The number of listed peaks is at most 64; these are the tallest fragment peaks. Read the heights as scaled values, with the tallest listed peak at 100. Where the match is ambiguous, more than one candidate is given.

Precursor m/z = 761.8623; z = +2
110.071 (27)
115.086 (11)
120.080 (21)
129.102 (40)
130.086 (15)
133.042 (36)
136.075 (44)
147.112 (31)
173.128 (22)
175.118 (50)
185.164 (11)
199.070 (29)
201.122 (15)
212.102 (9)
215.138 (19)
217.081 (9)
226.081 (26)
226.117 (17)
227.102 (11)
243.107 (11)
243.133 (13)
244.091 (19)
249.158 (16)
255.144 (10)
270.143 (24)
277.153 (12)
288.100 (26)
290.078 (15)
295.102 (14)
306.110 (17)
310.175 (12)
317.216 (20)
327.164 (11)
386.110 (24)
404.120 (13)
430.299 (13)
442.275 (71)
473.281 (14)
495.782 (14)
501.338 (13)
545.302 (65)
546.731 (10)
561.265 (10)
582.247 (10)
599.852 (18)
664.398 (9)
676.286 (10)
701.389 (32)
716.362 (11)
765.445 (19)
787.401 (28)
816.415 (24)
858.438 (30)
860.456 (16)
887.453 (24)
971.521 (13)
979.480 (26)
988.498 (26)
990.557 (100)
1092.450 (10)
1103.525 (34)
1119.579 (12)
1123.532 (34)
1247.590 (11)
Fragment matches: y(1)-H2O (129.102) | y(1)-NH3 (130.086) | imm(C(cam)) (133.042) | imm(Y) (136.075) | y(1) (147.112) | b(2)-H2O (226.081) | b(2) (244.091) | y(3) (317.216) | int. PQT (327.164) | b(3)-H2O (386.110) | b(3) (404.120) | y(4) (430.299) | y(9)++ (495.782) | y(5) (501.338) | int. PQTYA (561.265) | y(6) (664.398) | y(7) (765.445) | y(9) (990.557)
Hits:
1. ENC[Carbamidomethyl]EPQTYAIGLK | 99%
Mods: carbamidomethylation on C3; Monoisotopic mass: 1521.7133 Da; Precursor mass error: -2.2 ppm; Intensity explained: 33%; Bond coverage: 9 of 12; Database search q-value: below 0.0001; Order not fixed by the main ion series: E1-N2, P5-Q6, G11-L12

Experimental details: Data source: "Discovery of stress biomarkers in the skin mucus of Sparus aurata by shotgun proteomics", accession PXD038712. Species of origin: Sparus aurata. Proteins were cut into peptides with trypsin. MS used: Q Exactive.